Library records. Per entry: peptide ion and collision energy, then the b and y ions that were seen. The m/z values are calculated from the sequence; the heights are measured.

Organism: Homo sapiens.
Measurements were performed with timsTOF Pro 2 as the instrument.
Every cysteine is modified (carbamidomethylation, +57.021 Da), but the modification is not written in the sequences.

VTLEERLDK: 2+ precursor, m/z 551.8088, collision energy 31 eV
BEGIN PEAKS
375.224 / 442 <y3>
443.250 / 276 <b4>
531.325 / 267 <y4>
660.367 / 322 <y5>
728.394 / 180 <b6>
789.410 / 405 <y6>
841.478 / 226 <b7>
902.494 / 778 <y7>
956.505 / 336 <b8>
1003.542 / 999 <y8>
END PEAKS

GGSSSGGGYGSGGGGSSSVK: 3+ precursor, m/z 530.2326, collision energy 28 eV
BEGIN PEAKS
333.213 / 269 <y3>
376.146 / 72 <b5>
420.245 / 291 <y4>
433.168 / 204 <b6>
507.277 / 216 <y5>
521.744 / 144 <y12++>
547.211 / 132 <b8>
564.299 / 232 <y6>
578.765 / 479 <y14++>
607.276 / 110 <y15++>
621.320 / 413 <y7>
678.342 / 999 <y8>
710.274 / 260 <b9>
735.363 / 971 <y9>
767.295 / 225 <b10>
822.395 / 420 <y10>
854.328 / 138 <b11>
879.417 / 404 <y11>
911.349 / 172 <b12>
968.370 / 38 <b13>
1042.480 / 210 <y12>
1099.501 / 200 <y13>
1213.544 / 88 <y15>
END PEAKS

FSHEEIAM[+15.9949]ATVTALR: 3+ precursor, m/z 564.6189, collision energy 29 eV
BEGIN PEAKS
359.240 / 308 <y3>
372.167 / 339 <b3>
372.172 / 378 <b6++>
407.690 / 391 <b7++>
460.288 / 269 <y4>
481.208 / 226 <b8++>
501.209 / 339 <b4>
559.356 / 712 <y5>
567.250 / 300 <b10++>
630.252 / 291 <b5>
660.404 / 586 <y6>
667.308 / 356 <b12++>
731.441 / 999 <y7>
743.336 / 639 <b6>
814.373 / 830 <b7>
878.476 / 282 <y8>
961.408 / 469 <b8>
1032.446 / 300 <b9>
1133.493 / 191 <b10>
END PEAKS

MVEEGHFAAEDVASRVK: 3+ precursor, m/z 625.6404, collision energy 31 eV
BEGIN PEAKS
486.716 / 592 <b9++>
489.314 / 485 <y4>
523.285 / 659 <y10++>
546.223 / 233 <b5>
560.352 / 553 <y5>
608.751 / 650 <b11++>
659.420 / 999 <y6>
665.349 / 437 <y12++>
693.860 / 514 <y13++>
758.381 / 534 <y14++>
774.447 / 543 <y7>
822.902 / 475 <y15++>
830.350 / 407 <b7>
872.437 / 543 <y16++>
903.489 / 213 <y8>
974.527 / 514 <y9>
1045.564 / 456 <y10>
1101.467 / 407 <b10>
1192.632 / 466 <y11>
END PEAKS

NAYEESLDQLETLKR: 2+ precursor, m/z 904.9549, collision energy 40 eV
BEGIN PEAKS
349.151 / 230 <b3>
416.298 / 477 <y3>
478.193 / 301 <b4>
517.346 / 441 <y4>
607.236 / 180 <b5>
646.388 / 554 <y5>
694.268 / 130 <b6>
759.472 / 297 <y6>
887.531 / 999 <y7>
922.379 / 194 <b8>
1002.558 / 671 <y8>
1050.438 / 225 <b9>
1115.642 / 373 <y9>
1163.521 / 112 <b10>
1202.674 / 243 <y10>
1331.717 / 198 <y11>
1393.612 / 203 <b12>
1460.759 / 112 <y12>
END PEAKS

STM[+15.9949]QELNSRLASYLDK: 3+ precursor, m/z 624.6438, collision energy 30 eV
BEGIN PEAKS
262.140 / 269 <y2>
336.122 / 94 <b3>
375.224 / 17 <y3>
483.274 / 114 <y8++>
526.790 / 155 <y9++>
532.245 / 117 <b9++>
538.287 / 83 <y4>
583.812 / 330 <y10++>
593.224 / 231 <b5>
625.319 / 662 <y5>
640.354 / 338 <y11++>
696.356 / 187 <y6>
704.875 / 685 <y12++>
768.904 / 789 <y13++>
809.440 / 77 <y7>
842.422 / 999 <y14++>
863.409 / 132 <b15++>
892.946 / 158 <y15++>
1052.573 / 56 <y9>
1063.484 / 14 <b9>
1166.616 / 85 <y10>
1279.700 / 76 <y11>
1408.743 / 14 <y12>
END PEAKS

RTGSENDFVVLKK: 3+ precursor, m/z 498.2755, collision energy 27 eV
BEGIN PEAKS
275.208 / 999 <y2>
388.292 / 500 <y3>
402.210 / 677 <b4>
424.766 / 660 <y7++>
487.360 / 161 <y4>
503.733 / 356 <b9++>
531.252 / 635 <b5>
546.308 / 719 <y9++>
586.429 / 703 <y5>
645.295 / 483 <b6>
733.497 / 212 <y6>
760.322 / 610 <b7>
848.524 / 237 <y7>
907.390 / 466 <b8>
962.567 / 440 <y8>
1006.459 / 694 <b9>
END PEAKS

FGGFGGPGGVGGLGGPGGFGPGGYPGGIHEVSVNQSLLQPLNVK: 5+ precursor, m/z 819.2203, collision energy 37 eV
BEGIN PEAKS
473.308 / 562 <y4>
570.343 / 464 <y10++>
570.361 / 981 <y5>
677.304 / 419 <b8>
698.420 / 999 <y6>
811.504 / 651 <y7>
833.394 / 375 <b10>
890.416 / 89 <b11>
924.588 / 223 <y8>
947.437 / 446 <b12>
1011.620 / 428 <y9>
1060.521 / 375 <b13>
1065.089 / 963 <y20++>
1117.542 / 250 <b14>
1139.678 / 580 <y10>
1146.621 / 508 <y21++>
1174.564 / 392 <b15>
1253.721 / 250 <y11>
1271.617 / 214 <b16>
1280.680 / 518 <y25++>
1352.790 / 277 <y12>
END PEAKS

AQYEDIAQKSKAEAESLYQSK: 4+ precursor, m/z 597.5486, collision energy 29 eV
BEGIN PEAKS
525.267 / 530 <y4>
638.351 / 530 <y5>
670.838 / 999 <y12++>
720.320 / 698 <b6>
725.383 / 855 <y6>
767.381 / 987 <b14++>
798.915 / 530 <y14++>
834.434 / 614 <y15++>
854.425 / 939 <y7>
925.463 / 433 <y8>
948.489 / 505 <y17++>
1094.542 / 325 <y19++>
END PEAKS

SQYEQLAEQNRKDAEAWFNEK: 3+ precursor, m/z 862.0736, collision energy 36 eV
BEGIN PEAKS
276.155 / 504 <y2>
379.161 / 999 <b3>
508.204 / 202 <b4>
636.262 / 605 <b5>
723.346 / 91 <y5>
749.346 / 282 <b6>
794.383 / 818 <y6>
795.879 / 656 <b13++>
923.426 / 343 <y7>
949.426 / 252 <b8>
974.979 / 404 <y16++>
994.463 / 504 <y8>
1039.009 / 474 <y17++>
1098.011 / 494 <b18++>
1103.530 / 868 <y18++>
1109.490 / 333 <y9>
1155.033 / 414 <b19++>
1185.062 / 252 <y19++>
END PEAKS

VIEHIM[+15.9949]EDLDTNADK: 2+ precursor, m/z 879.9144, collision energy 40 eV
BEGIN PEAKS
262.140 / 82 <y2>
479.261 / 468 <b4>
548.267 / 468 <y5>
592.345 / 689 <b5>
663.294 / 455 <y6>
776.378 / 576 <y7>
1020.448 / 999 <y9>
1096.534 / 152 <b9>
1167.483 / 240 <y10>
1211.561 / 221 <b10>
1312.609 / 177 <b11>
END PEAKS